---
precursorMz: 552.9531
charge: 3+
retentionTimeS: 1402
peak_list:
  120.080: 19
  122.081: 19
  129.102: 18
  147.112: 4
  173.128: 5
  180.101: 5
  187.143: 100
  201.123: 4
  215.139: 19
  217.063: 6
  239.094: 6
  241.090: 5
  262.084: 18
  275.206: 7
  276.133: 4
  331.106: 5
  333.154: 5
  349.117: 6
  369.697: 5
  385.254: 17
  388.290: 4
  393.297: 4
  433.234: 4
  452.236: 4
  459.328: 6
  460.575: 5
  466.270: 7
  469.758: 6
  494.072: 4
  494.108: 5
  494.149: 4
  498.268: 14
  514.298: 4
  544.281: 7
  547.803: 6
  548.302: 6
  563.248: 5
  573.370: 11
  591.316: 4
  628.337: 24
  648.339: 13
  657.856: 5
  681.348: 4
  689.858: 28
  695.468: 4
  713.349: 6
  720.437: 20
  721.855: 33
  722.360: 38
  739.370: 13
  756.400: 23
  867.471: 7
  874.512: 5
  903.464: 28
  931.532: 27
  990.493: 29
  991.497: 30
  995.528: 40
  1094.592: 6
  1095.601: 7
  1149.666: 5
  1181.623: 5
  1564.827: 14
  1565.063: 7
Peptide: TLM[+15.9949]NSVGAM[+15.9949]FNALKK, 99%
Formula: C71H121N19O22S2 | Theoretical neutral mass: 1655.8375 Da | Mass error: -0.0 ppm | Intensity explained: 63% | Cleavages seen: 13 of 14 | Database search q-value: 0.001 | Source protein: Small ribosomal subunit protein uS5 (SS50377_16157, V6LHQ5) | Location: 194-208 | Neutral mass: 1655.837 Da
Peak assignments:
- F immonium, 120.080
- y1-H2O, 129.102
- y1, 147.112
- a2, 187.143
- b2, 215.139
- int(M[+15.9949]N), 262.084
- y2, 275.206
- int(M[+15.9949]NS-H2O), 331.106
- int(FNA), 333.154
- int(M[+15.9949]NS), 349.117
- y3, 388.290
- y4, 459.328
- y9-CH4SO++, 466.270
- y8++, 469.758
- y9++, 498.268
- y10++, 547.803
- y10++ M+1, 548.302
- b5, 563.248
- y5, 573.370
- y11++, 591.316
- y12++, 648.339
- y13-CH4SO++, 689.858
- y13-NH3++, 713.349
- y6, 720.437
- y13++, 721.855
- y13++ M+1, 722.360
- y7, 867.471
- y8-CH4SO, 874.512
- y9-CH4SO, 931.532
- y9, 995.528
- y10, 1094.592
- y10 M+1, 1095.601
- y11, 1181.623

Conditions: Sample species: Spironucleus salmonicida. The sample: extract: native anti-HA co-immunoprecipitation eluate. The digesting enzyme was trypsin. MS used: Orbitrap Fusion Lumos.